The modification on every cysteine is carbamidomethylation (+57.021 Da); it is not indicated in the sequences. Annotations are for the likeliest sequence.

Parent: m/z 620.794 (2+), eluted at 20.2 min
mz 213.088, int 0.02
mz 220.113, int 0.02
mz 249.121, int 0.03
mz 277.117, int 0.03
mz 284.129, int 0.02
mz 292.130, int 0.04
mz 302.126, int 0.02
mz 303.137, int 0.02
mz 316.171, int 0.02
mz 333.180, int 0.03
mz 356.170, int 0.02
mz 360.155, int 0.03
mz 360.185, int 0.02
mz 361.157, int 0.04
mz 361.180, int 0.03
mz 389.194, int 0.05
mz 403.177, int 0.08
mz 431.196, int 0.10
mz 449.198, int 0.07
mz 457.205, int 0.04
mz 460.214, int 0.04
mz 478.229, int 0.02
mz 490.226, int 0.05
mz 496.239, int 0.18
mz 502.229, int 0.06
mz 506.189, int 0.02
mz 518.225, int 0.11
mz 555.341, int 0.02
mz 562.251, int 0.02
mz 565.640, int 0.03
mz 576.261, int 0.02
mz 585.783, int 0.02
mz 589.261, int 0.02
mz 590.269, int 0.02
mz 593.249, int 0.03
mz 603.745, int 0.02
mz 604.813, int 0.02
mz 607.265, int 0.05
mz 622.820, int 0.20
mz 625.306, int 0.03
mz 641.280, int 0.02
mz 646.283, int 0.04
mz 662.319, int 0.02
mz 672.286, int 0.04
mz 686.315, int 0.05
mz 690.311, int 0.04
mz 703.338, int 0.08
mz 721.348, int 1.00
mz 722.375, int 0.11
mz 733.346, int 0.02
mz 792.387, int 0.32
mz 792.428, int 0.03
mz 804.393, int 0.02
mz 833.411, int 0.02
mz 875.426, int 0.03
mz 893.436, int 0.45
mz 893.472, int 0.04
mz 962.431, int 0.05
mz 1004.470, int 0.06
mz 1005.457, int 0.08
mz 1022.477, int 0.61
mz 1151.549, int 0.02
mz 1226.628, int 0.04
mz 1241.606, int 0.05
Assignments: 333.180 = y3 +EGK; 496.239 = y4 +Y; 721.348 = y6 +PQ; 361.180 = y6^2; 792.387 = y7 +A; 893.436 = y8 +T; 1022.477 = y9 +E; 449.198 = b4; 478.229 = y4-H2O; 607.265 = y5-NH3; 703.338 = y6-H2O; 875.426 = y8-H2O; 1004.470 = y9-H2O; 1005.457 = y9-NH3; 1151.549 = y10-H2O; 431.196 = b4-H2O; 502.229 = b5-H2O; 249.121 = int. FE-CO; 277.117 = int. FE; 292.130 = int. QY; 460.214 = int. APQY; 518.225 = int. PQYE
Interpretation: AFETAPQYEGK - confident, 99%
Modified residues: none
Calculated mass: 1239.5772 Da
Explained intensity: 69%
Backbone bonds with an ion: 6 of 10
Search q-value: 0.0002
Organism: Escherichia coli
Specificity: one end was not made by the enzyme
Order taken from the database: A1-F2, P6-Q7, E9-K11

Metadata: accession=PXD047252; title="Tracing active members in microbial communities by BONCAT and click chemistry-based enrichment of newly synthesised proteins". The study's record names Saccharomyces cerevisiae and Escherichia coli str. K-12 substr. W3110. The sample: extract: newly synthesised protein eluate (amino acid-blocked streptavidin beads). The sample was digested using trypsin. What were the spectra measured on? Bruker Daltonics timsTOF series.